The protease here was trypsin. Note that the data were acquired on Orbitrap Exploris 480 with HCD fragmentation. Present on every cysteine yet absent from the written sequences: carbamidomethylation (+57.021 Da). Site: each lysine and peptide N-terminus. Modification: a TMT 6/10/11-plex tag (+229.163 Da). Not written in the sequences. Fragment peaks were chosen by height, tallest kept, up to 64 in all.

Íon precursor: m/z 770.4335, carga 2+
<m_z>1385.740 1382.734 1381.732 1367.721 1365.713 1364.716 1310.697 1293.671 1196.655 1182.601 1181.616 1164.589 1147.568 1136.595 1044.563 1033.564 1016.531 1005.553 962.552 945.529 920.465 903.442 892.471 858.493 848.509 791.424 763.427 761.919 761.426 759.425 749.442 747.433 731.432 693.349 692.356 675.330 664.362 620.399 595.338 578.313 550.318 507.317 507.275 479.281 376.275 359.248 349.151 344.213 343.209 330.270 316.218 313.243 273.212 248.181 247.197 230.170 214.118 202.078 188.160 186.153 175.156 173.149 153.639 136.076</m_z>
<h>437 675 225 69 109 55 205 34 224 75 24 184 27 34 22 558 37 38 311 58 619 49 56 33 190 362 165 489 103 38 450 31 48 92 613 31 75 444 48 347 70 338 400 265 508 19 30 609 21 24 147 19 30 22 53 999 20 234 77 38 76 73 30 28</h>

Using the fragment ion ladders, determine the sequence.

Since the precursor at m/z 770.4335 has charge 2+, its neutral mass is 1538.852 Da.

y ions in order from the C-terminus, measured from water plus a proton (19.018):
y1 376.275: +357.257 = K(+229.16)
y2 507.317: +131.042 = M
y3 620.399: +113.082 = L/I
y4 749.442: +129.043 = E
y5 848.509: +99.067 = V
y6 962.552: +114.043 = N
y8 1196.655: +234.103 = perhaps A + Y, or F + S, or H + P (order unknown)
From the end of the y ladder to the whole peptide (MH+): 343.20 = N with the terminal +229.16

b ladder from the N-terminus, baseline proton = 1.007:
b1 344.213: +343.206 = N with the terminal +229.16
b2 507.275: +163.062 = Y
b3 578.313: +71.038 = A
b4 692.356: +114.043 = N
b5 791.424: +99.068 = V
b6 920.465: +129.041 = E
b8 1164.589: +244.124 = perhaps F + P, or L/I + M (order unknown)
Last b -> MH+ - H2O (whole peptide): 357.26 = K(+229.16)

Match: NYANVELMK, calculated mass 1538.853 Da. The masses do not tell L from I, so that choice is not read from the ladders.

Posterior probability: 99%
What each peak is: {"Imm-Y": 136.076, "internal-NV": 214.118, "tag ion": 230.170, "a1": 316.218, "b1": 344.213, "internal-YAN": 349.151, "y1-NH3": 359.248, "y1": 376.275, "a2": 479.281, "b2": 507.275, "y2": 507.317, "a3": 550.318, "b3": 578.313, "y3": 620.399, "a4": 664.362, "b4-NH3": 675.330, "b4": 692.356, "y4-H2O": 731.432, "y4": 749.442, "p-H2O 2+": 761.426, "p-NH3 2+": 761.919, "a5": 763.427, "b5": 791.424, "y5": 848.509, "a6": 892.471, "b6-NH3": 903.442, "b6": 920.465, "y6-NH3": 945.529, "y6": 962.552, "b7-NH3": 1016.531, "a8": 1136.595, "b8-NH3": 1147.568, "b8": 1164.589, "y8": 1196.655}